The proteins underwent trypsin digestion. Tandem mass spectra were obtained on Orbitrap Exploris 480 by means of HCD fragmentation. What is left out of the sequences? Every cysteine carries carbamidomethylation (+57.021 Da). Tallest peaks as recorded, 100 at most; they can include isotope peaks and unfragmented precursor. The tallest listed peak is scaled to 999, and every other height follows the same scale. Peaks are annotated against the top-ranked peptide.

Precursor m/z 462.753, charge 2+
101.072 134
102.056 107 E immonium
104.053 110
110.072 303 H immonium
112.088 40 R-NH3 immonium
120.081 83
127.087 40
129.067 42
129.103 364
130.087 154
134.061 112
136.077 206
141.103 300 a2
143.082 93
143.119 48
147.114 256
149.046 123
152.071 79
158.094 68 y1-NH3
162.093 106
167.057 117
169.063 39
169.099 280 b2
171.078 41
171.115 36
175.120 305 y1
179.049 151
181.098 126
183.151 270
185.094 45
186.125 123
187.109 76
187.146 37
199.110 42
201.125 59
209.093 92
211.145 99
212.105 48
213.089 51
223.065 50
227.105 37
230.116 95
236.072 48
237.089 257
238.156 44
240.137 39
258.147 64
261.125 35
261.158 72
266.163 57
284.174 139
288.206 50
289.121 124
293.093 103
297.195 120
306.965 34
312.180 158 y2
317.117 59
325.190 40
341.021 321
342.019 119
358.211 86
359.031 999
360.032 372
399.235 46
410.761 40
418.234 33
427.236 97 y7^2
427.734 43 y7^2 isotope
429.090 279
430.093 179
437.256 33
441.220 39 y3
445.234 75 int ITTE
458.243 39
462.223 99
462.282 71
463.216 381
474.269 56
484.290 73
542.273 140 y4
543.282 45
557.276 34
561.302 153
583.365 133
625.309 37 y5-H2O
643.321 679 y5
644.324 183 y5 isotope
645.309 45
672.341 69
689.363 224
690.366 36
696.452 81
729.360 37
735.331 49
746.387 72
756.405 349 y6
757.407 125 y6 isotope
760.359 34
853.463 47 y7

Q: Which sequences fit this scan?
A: APITTEHR - high

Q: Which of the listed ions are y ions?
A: y1, y2, y3, y4, y5, y6 and y7.